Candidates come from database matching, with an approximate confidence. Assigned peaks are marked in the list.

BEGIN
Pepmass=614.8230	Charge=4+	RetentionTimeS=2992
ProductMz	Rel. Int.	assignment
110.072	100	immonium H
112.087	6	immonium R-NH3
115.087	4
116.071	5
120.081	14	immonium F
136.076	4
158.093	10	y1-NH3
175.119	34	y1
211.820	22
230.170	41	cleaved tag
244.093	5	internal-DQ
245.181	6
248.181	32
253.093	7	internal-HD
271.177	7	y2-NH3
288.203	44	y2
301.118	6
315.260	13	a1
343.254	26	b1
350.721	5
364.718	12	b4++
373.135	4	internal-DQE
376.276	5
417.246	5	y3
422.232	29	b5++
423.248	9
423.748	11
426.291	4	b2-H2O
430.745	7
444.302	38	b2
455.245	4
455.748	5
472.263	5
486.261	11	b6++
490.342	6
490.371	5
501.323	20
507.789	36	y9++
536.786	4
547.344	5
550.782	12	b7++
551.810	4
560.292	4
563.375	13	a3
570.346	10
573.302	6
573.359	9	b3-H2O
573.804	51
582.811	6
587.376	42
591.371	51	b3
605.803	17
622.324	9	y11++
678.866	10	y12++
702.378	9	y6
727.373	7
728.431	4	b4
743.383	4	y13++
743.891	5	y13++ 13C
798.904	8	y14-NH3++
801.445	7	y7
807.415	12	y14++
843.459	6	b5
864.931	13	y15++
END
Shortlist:
  (tmt)-ITFHDQEINDGRVDAVELR: firm, 99%
PTMs: a TMT 6/10/11-plex tag on the N-terminus; Precursor error: -1.2 ppm; Intensity explained: 66%; Bond coverage: 14 of 18; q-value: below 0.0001; Observed mass: 2455.263 Da

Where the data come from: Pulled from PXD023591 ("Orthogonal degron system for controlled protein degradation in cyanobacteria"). The biological source of the sample is Synechococcus elongatus PCC 7942 = FACHB-805. Conditions of this sample: strain: PCC 7942; method: TMT labelling, nanoLC-MS/MS Q Exactive HF-X, HCD DDA; mixed conditions: uninduced, 2 h induced, 4 h induced degron system (3 replicates each). Enzyme: trypsin.